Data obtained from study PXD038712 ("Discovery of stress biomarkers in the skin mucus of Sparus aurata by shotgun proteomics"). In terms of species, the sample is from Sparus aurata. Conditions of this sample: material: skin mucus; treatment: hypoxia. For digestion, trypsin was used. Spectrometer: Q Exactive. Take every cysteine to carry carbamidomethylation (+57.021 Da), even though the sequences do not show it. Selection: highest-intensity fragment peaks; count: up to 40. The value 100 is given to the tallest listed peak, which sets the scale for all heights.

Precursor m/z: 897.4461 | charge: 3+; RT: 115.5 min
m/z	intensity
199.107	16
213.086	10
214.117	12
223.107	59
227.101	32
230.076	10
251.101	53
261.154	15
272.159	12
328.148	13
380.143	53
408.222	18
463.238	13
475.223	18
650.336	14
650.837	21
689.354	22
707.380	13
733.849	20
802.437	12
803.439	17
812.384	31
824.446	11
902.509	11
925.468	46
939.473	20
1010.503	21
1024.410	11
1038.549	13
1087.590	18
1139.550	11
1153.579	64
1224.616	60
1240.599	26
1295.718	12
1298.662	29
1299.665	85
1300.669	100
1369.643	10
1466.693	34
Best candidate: SEDRPVGALIDAPETEADTTTLFNK, 0.99
Molecular formula: C115H184N30O44
Precursor mass error: +3.0 ppm
Bonds covered: 13 of 24
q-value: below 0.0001
Protein: SERPINE1 mRNA binding protein 1b (serbp1b, A0A671UR89)
Location: 299-323
Taxon: Sparus aurata
Neutral mass: 2689.316 Da
Ion assignments:
199.107	16	?
213.086	10	?
214.117	12	?
223.107	59	?
227.101	32	?
230.076	10	?
251.101	53	?
261.154	15	y2
272.159	12	?
328.148	13	int. PET
380.143	53	?
408.222	18	y3
463.238	13	b9^2
475.223	18	?
650.336	14	?
650.837	21	?
689.354	22	?
707.380	13	?
733.849	20	y13^2
802.437	12	?
803.439	17	?
812.384	31	b8
824.446	11	y7
902.509	11	?
925.468	46	b9
939.473	20	y8
1010.503	21	y9
1024.410	11	?
1038.549	13	b10
1087.590	18	?
1139.550	11	y10
1153.579	64	b11
1224.616	60	b12
1240.599	26	y11
1295.718	12	?
1298.662	29	?
1299.665	85	?
1300.669	100	?
1369.643	10	y12
1466.693	34	y13